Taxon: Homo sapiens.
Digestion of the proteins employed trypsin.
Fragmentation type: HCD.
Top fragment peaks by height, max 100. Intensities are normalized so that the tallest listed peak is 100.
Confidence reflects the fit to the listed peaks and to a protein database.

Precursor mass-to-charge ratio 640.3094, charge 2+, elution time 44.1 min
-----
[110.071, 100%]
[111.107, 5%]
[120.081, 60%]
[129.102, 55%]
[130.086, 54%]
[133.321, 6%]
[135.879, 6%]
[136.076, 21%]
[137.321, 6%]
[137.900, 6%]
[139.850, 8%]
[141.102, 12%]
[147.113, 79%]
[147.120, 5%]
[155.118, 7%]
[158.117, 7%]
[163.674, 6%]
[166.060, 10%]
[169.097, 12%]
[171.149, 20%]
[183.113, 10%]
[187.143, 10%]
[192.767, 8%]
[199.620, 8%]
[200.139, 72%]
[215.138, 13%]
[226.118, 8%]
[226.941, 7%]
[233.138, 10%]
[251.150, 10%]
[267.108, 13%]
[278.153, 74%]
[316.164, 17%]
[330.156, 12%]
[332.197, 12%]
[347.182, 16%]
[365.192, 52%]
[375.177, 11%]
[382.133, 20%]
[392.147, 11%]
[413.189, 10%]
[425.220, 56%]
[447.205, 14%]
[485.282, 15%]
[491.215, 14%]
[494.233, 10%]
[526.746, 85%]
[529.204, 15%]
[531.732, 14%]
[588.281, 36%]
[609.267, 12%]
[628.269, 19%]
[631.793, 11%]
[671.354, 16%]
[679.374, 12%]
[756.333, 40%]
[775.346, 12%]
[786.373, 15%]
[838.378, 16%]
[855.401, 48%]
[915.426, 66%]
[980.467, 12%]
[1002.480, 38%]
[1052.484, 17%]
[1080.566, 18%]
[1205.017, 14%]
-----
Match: NLHEDFVFMK [99%]
Modifications: none
Precursor neutral mass: 1278.604 Da
Residues the ladder does not order: N1-L2
Identified fragments:
* 110.071 = immonium H
* 120.081 = immonium F
* 129.102 = y1-18
* 130.086 = y1-17
* 147.113 = y1
* 200.139 = a2
* 251.150 = LH internal
* 267.108 = HE internal
* 278.153 = y2
* 347.182 = b3-18
* 365.192 = b3
* 382.133 = HED internal
* 392.147 = EDF internal
* 425.220 = y3
* 491.215 = EDFV internal
* 494.233 = b4
* 526.746 = y8^2+
* 529.204 = HEDF internal
* 609.267 = b5
* 631.793 = p-17^2+
* 671.354 = y5
* 756.333 = b6
* 838.378 = b7-17
* 855.401 = b7
* 915.426 = y7
* 1052.484 = y8